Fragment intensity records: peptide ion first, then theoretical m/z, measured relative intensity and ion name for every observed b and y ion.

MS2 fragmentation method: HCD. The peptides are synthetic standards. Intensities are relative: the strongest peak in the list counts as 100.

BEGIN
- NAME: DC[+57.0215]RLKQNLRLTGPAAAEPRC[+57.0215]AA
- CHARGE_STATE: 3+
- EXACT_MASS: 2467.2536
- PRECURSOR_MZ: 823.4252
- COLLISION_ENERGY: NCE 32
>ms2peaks
574.277/100 "y5"
947.999/71 "b17++"
1019.055/12 "y19++"
812.441/10 "b14++"
883.478/10 "b16++"
432.166/7 "b3"
592.819/7 "b9++"
774.356/7 "y7"
834.436/7 "y16++"
845.393/7 "y8"
898.465/7 "y17++"
1013.483/7 "y10"
1070.505/7 "y11"
1171.552/7 "y12"
276.065/5 "b2"
321.123/5 "y3"
507.245/5 "y10++"
777.414/5 "y15++"
847.960/5 "b15++"
916.431/5 "y9"
962.513/5 "y18++"
649.362/2 "b10++"
673.345/2 "b5"
720.872/2 "y14++"
728.396/2 "b12++"
1284.636/2 "y13"
END

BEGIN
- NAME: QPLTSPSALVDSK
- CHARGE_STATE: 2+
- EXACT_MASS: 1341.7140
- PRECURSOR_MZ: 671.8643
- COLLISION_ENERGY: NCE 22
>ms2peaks
816.446/100 "y8"
903.478/42 "y9"
349.172/16 "y3"
1004.526/14 "y10"
234.145/12 "y2"
448.240/11 "y4"
559.309/10 "y11++"
408.727/7 "y8++"
1117.610/7 "y11"
561.324/6 "y5"
339.203/4 "b3"
502.767/4 "y10++"
607.835/4 "y12++"
226.119/3 "b2"
452.243/3 "y9++"
719.393/3 "y7"
147.113/2 "y1"
527.282/2 "b5"
1109.584/2 "b11"
END

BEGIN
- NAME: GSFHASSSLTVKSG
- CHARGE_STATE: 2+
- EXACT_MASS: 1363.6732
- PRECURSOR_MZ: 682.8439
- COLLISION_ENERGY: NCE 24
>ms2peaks
645.328/100 "b13++"
291.166/94 "y3"
1074.521/83 "b11"
975.453/71 "b10"
537.283/69 "y11++"
865.463/51 "y9"
500.225/49 "b5"
936.500/44 "y10"
610.817/36 "y12++"
429.188/35 "b4"
874.405/34 "b9"
488.230/23 "b10++"
601.812/18 "b12++"
390.235/16 "y4"
END

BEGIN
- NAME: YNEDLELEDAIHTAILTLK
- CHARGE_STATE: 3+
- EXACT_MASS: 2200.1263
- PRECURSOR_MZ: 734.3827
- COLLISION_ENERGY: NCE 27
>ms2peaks
962.517/100 "y17++"
783.940/86 "y14++"
278.114/72 "b2"
719.419/71 "y13++"
897.996/63 "y16++"
840.483/56 "y15++"
1019.539/39 "y18++"
662.877/32 "y12++"
896.556/25 "y8"
407.156/19 "b3"
522.183/15 "b4"
759.497/14 "y7"
598.356/11 "y11++"
361.245/9 "y3"
448.782/9 "y8++"
474.329/8 "y4"
540.842/8 "y10++"
1324.747/8 "y12"
147.113/7 "y1"
658.450/7 "y6"
1009.640/7 "y9"
1195.704/7 "y11"
635.267/6 "b5"
260.197/5 "y2"
764.310/5 "b6"
1080.678/5 "y10"
587.413/4 "y5"
1437.831/3 "y13"
505.324/2 "y9++"
877.394/1 "b7"
1192.500/1 "b10"
END

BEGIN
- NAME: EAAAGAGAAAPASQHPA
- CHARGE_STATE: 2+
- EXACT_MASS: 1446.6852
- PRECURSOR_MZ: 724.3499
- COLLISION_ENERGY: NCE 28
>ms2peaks
707.347/100 "y7"
977.480/78 "y11"
849.421/58 "y9"
778.384/54 "y8"
1105.538/43 "y13"
272.124/29 "b3"
670.315/21 "b9"
599.278/20 "b8"
471.220/18 "b6"
920.458/18 "y10"
1048.517/17 "y12"
400.183/16 "b5"
201.087/14 "b2"
741.353/14 "b10"
528.241/13 "b7"
1176.576/13 "y14"
343.161/12 "b4"
588.791/6 "y14++"
425.214/4 "y9++"
610.294/4 "y6"
1247.613/4 "y15"
187.108/3 "y2"
553.273/3 "y13++"
END

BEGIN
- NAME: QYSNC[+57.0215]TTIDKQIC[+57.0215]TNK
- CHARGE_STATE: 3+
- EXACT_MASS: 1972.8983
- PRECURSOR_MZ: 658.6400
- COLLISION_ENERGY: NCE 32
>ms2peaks
147.113/100 "y1"
741.358/75 "y12++"
841.895/72 "y14++"
522.234/70 "y4"
1006.499/68 "y8"
635.318/62 "y5"
261.156/58 "y2"
362.203/43 "y3"
763.377/43 "y6"
503.753/40 "y8++"
891.472/40 "y7"
661.343/38 "y11++"
446.239/37 "y7++"
798.379/27 "y13++"
610.819/25 "y10++"
1220.630/25 "y10"
1119.583/22 "y9"
292.129/17 "b2"
923.427/17 "y15++"
379.161/13 "b3"
606.272/13 "b10++"
914.404/13 "b15++"
END